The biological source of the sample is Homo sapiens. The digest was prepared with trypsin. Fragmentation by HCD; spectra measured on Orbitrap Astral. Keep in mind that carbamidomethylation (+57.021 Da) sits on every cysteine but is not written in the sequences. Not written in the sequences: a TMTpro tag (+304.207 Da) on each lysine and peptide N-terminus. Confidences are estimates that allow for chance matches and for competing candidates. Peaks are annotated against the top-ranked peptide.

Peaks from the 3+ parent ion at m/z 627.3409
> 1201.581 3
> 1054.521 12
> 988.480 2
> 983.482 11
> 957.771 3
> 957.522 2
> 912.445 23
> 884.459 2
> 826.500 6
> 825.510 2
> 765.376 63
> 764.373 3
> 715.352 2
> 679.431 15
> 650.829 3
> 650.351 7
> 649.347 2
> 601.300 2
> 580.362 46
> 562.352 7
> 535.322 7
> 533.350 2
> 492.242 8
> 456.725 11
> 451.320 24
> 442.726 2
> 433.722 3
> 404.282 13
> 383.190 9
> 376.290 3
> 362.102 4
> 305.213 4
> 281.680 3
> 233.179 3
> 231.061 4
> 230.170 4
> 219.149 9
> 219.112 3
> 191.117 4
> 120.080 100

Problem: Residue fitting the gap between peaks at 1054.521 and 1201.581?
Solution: The gap is 147.060, which matches phenylalanine (F), residue mass 147.068.

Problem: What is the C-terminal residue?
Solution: That is lysine (K).

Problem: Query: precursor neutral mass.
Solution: Using (m/z − 1.00728) × 3, the mass is 1879.001 Da.

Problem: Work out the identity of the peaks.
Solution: [(451.32, "y1"), (580.36, "y2"), (679.43, "y3"), (826.50, "y4"), (404.28, "b1"), (535.32, "b2"), (650.35, "b3"), (765.38, "b4"), (912.45, "b5"), (983.48, "b6"), (1054.52, "b7"), (1201.58, "b8"), (562.35, "y2-H2O"), (281.68, "y2-H2O^2+"), (376.29, "a1"), (191.12, "internal-FA-CO"), (219.11, "internal-FA"), (231.06, "internal-DD"), (362.10, "internal-MDD"), (120.08, "Imm-F"), (305.21, "whole tag")]

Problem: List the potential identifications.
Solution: VMDDFAAFVEK - 0.99

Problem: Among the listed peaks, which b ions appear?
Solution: b1, b2, b3, b4, b5, b6, b7 and b8.

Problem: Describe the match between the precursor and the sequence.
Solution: Calc. m/z 627.3422, error -2.0 ppm.